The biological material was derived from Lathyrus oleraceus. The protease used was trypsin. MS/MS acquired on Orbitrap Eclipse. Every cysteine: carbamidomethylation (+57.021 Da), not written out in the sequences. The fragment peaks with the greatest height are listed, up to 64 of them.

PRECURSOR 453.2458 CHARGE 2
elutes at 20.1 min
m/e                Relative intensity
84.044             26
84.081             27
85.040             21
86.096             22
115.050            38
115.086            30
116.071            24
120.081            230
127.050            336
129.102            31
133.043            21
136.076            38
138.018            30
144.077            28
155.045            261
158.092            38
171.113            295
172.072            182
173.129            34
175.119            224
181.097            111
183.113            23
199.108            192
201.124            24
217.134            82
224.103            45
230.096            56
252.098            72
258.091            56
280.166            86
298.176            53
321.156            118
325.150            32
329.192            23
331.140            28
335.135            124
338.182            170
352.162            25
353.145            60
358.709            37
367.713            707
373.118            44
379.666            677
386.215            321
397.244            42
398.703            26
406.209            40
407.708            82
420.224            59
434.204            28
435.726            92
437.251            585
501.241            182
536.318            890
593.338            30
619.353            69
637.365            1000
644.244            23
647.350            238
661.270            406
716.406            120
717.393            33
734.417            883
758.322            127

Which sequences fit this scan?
{"GNPTVVYR": 0.99}

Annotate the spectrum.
{"136.076": "immonium Y", "144.077": "a2", "155.045": "b2-NH3", "158.092": "y1-NH3", "171.113": "int PT-CO", "172.072": "b2", "173.129": "int TV-CO", "175.119": "y1", "181.097": "int PT-H2O", "183.113": "int TV-H2O", "199.108": "int PT", "201.124": "int TV", "252.098": "b3-NH3", "280.166": "int PTV-H2O", "298.176": "int PTV", "321.156": "y2-NH3", "338.182": "y2", "352.162": "b4-H2O", "353.145": "b4-NH3", "358.709": "y6-H2O²⁺", "367.713": "y6²⁺", "397.244": "int PTVV", "420.224": "y3-NH3", "437.251": "y3", "536.318": "y4", "619.353": "y5-H2O", "637.365": "y5", "716.406": "y6-H2O", "717.393": "y6-NH3", "734.417": "y6"}

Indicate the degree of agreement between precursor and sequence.
The mass error is +0.4 ppm, as the calculated m/z is 453.2456.